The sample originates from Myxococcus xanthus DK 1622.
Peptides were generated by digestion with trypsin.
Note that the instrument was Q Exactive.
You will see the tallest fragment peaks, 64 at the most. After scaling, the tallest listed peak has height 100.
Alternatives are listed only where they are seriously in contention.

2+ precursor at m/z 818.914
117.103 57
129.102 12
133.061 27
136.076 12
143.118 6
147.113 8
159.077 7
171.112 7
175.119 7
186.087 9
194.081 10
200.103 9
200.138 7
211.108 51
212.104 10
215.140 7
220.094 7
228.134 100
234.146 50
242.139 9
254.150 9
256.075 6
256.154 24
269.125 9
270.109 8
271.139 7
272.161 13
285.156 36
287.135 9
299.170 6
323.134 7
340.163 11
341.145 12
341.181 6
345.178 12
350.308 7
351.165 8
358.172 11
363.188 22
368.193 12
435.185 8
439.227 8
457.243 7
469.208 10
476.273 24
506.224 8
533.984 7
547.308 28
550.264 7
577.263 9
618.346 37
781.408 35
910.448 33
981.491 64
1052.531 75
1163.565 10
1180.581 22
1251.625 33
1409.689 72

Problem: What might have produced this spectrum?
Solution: VQGTAQAAEYAALESK, 99%

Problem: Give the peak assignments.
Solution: 147.113 -> y1 | 234.146 -> y2 | 363.188 -> y3 | 476.273 -> y4 | 547.308 -> y5 | 618.346 -> y6 | 781.408 -> y7 | 910.448 -> y8 | 981.491 -> y9 | 1052.531 -> y10 | 1180.581 -> y11 | 1251.625 -> y12 | 1409.689 -> y14 | 228.134 -> b2 | 285.156 -> b3 | 457.243 -> b5 | 129.102 -> y1-H2O | 345.178 -> y3-H2O | 1163.565 -> y11-NH3 | 211.108 -> b2-NH3 | 368.193 -> b4-H2O | 439.227 -> b5-H2O | 200.138 -> a2 | 159.077 -> GT internal | 186.087 -> QG internal | 200.103 -> AQ internal | 269.125 -> QGT-H2O internal | 271.139 -> AQA internal | 287.135 -> QGT internal | 358.172 -> QGTA internal | 435.185 -> AAEY internal | 136.076 -> imm. Y